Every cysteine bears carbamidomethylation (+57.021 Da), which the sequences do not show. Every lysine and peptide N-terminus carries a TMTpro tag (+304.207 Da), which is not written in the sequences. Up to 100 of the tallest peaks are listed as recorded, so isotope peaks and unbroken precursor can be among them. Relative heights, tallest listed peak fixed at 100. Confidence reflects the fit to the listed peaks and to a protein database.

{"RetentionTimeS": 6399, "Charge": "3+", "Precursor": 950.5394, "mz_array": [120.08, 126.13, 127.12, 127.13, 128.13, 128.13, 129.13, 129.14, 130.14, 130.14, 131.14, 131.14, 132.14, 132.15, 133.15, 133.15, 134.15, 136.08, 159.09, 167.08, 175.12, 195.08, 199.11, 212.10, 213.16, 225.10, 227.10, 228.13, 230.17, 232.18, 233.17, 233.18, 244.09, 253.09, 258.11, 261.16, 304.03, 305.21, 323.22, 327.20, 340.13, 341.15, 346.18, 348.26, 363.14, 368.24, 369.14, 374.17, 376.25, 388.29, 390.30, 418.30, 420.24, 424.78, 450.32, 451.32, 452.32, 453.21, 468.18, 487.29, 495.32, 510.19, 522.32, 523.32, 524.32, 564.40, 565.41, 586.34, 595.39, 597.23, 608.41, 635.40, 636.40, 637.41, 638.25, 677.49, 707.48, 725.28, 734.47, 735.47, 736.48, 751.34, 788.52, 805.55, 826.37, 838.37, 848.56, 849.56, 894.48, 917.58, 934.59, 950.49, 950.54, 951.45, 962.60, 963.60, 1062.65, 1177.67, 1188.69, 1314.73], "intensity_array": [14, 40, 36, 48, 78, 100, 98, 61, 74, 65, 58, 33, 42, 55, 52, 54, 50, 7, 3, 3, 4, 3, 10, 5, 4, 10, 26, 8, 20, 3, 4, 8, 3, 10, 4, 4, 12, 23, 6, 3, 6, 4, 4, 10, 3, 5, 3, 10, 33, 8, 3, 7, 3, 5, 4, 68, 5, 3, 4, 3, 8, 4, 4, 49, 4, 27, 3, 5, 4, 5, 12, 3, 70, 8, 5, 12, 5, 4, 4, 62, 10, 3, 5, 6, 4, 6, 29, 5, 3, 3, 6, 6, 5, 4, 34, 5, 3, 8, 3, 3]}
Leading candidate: AFIVLNPEFLSHDQEQLIK (confident)
PTMs: only the fixed ones
Calculated monoisotopic mass: 2848.5984 Da
Precursor error: -0.7 ppm
Bond coverage: 15 of 18
Protein: medium-chain acyl-CoA ligase (Acsm1, A0A0G2K125)
Position in protein: 593-611
Measured neutral mass: 2848.596 Da
Stretches of unproven order: P7-E8, F9-S11
Labelled peaks: tag reporter 128.13, tag reporter 129.13, tag reporter 128.13, tag reporter 130.14, b3 636.40, y1 451.32, tag reporter 130.14, b4 735.47, tag reporter 129.14, tag reporter 131.14, tag reporter 132.15, tag reporter 133.15, tag reporter 133.15, tag reporter 134.15, b2 523.32, tag reporter 127.13, tag reporter 132.14, tag reporter 126.13, tag reporter 127.12, b6 962.60, b1 376.25, tag reporter 131.14, b5 848.56, y2 564.40, internal-PE 227.10, intact tag 305.21, immonium F 120.08, a3 608.41, y3 677.49, internal-SH 225.10, internal-PEF 374.17, a1 348.26, internal-PE-28 199.11, internal-HD 253.09, b4+i 736.48, b3+i 637.41, y7 1177.67, internal-LN 228.13, a2 495.32, y5 934.59, internal-SHD 340.13, y4 805.55, y1+i 452.32, internal-NP 212.10, p^3 950.54, b5+i 849.56, y4-17 788.52, b6+i 963.60, a4 707.48, internal-HDQE 510.19, b2+i 524.32, internal-FI 261.16, internal-NPE 341.15, internal-QE 258.11, internal-SHDQ 468.18, internal-IV 213.16, internal-FI-28 233.17, y2+i 565.41, b13^2 894.48, b8 1188.69, y6 1062.65, internal-VLN 327.20, y8 1314.73, internal-DQ 244.09, internal-LSHD 453.21

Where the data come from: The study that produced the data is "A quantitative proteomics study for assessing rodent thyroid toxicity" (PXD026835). The analysed material came from Rattus norvegicus. Experimental condition: strain: Wistar (RjHan:WI), male; material: liver; fraction: 1. Proteolytic enzyme: trypsin. MS2 spectra: HCD, acquired on Q Exactive HF.